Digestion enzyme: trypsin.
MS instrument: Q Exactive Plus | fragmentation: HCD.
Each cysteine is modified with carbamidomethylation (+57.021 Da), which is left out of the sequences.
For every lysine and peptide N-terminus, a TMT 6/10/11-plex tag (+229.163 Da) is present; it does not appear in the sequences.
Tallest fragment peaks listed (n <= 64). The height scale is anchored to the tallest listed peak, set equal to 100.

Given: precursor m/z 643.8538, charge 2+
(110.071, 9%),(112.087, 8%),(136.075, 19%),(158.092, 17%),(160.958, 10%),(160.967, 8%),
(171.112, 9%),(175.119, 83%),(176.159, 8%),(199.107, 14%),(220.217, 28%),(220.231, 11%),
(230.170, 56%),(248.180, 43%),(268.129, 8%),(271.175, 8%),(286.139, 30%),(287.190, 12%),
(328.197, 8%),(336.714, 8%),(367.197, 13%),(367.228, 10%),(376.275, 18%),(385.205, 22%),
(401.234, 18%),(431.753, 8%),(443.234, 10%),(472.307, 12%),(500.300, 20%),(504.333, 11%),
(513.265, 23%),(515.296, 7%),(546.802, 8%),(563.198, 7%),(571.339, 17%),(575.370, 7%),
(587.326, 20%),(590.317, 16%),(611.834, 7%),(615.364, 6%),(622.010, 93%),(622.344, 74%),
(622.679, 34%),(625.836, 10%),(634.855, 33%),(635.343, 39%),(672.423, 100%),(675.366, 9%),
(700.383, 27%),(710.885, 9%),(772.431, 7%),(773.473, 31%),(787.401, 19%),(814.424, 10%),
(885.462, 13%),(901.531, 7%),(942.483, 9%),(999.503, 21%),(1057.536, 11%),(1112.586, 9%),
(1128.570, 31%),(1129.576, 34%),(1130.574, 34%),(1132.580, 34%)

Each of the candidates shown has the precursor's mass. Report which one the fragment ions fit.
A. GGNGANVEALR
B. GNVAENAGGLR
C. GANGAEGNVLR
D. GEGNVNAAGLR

Answer: B

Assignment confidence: 0.99
Annotation:
y1 175.119
y6 587.326
y8 787.401
b1 287.190
b2 401.234
b3 500.300
b4 571.339
b5 700.383
b6 814.424
b7 885.462
b8 942.483
b9 999.503
b10 1112.586
y1-NH3 158.092
y2-NH3 271.175
y3-NH3 328.197
a3 472.307
precursor-NH3++ 635.343
immonium R-NH3 112.087
tag ion 230.170